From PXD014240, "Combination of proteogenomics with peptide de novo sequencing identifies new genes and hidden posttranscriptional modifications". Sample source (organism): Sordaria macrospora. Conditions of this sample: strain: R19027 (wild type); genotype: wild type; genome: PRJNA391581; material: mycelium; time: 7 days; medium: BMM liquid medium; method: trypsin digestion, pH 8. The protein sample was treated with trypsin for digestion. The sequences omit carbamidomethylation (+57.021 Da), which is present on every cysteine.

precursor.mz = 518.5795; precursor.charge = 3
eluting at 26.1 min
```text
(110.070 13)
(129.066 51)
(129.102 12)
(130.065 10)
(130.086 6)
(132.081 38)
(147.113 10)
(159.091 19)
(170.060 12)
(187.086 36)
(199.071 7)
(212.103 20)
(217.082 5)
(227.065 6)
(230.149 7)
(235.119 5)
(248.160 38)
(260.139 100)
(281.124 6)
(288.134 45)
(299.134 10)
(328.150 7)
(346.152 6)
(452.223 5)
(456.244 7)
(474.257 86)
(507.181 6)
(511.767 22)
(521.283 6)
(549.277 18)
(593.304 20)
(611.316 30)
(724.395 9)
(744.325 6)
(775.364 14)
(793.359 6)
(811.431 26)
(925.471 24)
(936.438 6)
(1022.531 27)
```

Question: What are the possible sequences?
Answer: TWEDPNSIHPETK - 0.99

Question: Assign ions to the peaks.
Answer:
110.07,immonium H
129.10,y1-H2O
130.09,y1-NH3
147.11,y1
159.09,immonium W
212.10,int(PN)
230.15,y2-H2O
235.12,int(HP)
248.16,y2
260.14,a2
281.12,int(PNS-H2O)
288.13,b2
299.13,int(PNS)
328.15,int(PET)
452.22,int(NSIH)
456.24,y4-H2O
474.26,y4
511.77,y9++
549.28,int(PNSIH)
593.30,y5-H2O
611.32,y5
724.40,y6
811.43,y7
925.47,y8
1022.53,y9

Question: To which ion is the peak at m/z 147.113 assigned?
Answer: The signal at m/z 147.113 is annotated y1: the last residue (K), charge 1+.

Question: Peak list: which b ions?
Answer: b2.

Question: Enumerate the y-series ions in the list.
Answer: y1, y2, y4, y5, y6, y7, y8 and y9.